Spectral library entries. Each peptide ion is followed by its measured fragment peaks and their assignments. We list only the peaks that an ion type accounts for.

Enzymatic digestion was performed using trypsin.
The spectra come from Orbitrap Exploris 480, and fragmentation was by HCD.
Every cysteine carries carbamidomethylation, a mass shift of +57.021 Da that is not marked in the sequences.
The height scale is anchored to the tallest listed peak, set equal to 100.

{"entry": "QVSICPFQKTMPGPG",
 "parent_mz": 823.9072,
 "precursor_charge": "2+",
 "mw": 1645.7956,
 "msms": [[133.043, 18, "imm(C(cam))"], [155.081, 8, "y(2)-H2O"], [173.092, 88, "y(2)"], [200.139, 56, "a(2)"], [210.123, 8, "b(2)-H2O"], [228.134, 34, "b(2)"], [230.113, 28, "y(3)"], [297.155, 29, "b(3)-H2O"], [298.139, 8, "b(3)-NH3"], [315.166, 19, "b(3)"], [327.166, 100, "y(4)"], [373.186, 15, "int(PFQ)"], [410.239, 14, "b(4)-H2O"], [411.221, 10, "b(4)-NH3"], [458.206, 9, "y(5)"], [501.281, 15, "int(PFQK)"], [533.217, 8, "int(CPFQ)"], [570.269, 8, "b(5)-H2O"], [602.329, 9, "int(PFQKT)"], [610.283, 8, "y(11)(2+)"], [687.349, 15, "y(7)"], [733.371, 34, "int(PFQKTM)"], [814.898, 13, "parent-H2O(2+)"], [815.403, 16, "y(8)"], [962.476, 11, "y(9)"], [1059.527, 50, "y(10)"], [1172.579, 8, "b(10)-NH3"], [1219.557, 24, "y(11)"], [1302.631, 15, "b(11)-H2O"], [1320.643, 18, "b(11)"], [1419.674, 17, "y(13)"]]}
Confidence: confident